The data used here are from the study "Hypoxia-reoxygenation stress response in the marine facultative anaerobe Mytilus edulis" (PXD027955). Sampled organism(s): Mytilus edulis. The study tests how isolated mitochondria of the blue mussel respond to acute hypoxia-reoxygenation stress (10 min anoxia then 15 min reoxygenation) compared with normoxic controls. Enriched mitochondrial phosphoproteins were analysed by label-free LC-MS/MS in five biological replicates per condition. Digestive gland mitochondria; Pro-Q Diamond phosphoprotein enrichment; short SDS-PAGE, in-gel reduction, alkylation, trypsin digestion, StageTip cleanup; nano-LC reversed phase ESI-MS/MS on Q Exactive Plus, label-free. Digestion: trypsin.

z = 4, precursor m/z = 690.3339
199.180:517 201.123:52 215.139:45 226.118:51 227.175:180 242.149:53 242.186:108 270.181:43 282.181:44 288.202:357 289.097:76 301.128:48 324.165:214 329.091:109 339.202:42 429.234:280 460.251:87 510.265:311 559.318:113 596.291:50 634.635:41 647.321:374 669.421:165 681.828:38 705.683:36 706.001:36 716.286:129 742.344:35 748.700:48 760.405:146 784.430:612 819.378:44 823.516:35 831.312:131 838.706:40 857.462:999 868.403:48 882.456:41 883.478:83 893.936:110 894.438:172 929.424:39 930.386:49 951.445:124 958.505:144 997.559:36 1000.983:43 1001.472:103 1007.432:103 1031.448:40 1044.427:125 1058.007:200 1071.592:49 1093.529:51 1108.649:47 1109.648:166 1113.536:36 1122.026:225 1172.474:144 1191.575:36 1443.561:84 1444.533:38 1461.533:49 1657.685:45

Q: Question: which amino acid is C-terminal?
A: R (arginine).

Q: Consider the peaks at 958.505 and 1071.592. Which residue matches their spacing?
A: The peaks are 113.087 apart, matching leucine or isoleucine (L/I) with residue mass 113.084.

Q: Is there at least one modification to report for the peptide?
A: Yes, as follows: carbamidomethylation on C4.

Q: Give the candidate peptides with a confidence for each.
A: {"LIEC[Carbamidomethyl]GANVDARDEEDLTPLHYTAR": 0.99}

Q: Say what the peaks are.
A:
857.46 → y7
199.18 → a2
647.32 → y5
510.27 → y4
429.23 → y7^2+
1122.03 → y20^2+
324.17 → y5^2+
1058.01 → y18^2+
227.18 → b2
894.44 → y15^2+ iso1
760.41 → y6
958.51 → y8
893.94 → y15^2+
289.10 → int. C[Carbamidomethyl]GA
1093.53 → y19^2+
596.29 → y15^3+
1071.59 → y9
301.13 → int. HY
215.14 → int. LT
1000.98 → y17^2+
634.64 → y16^3+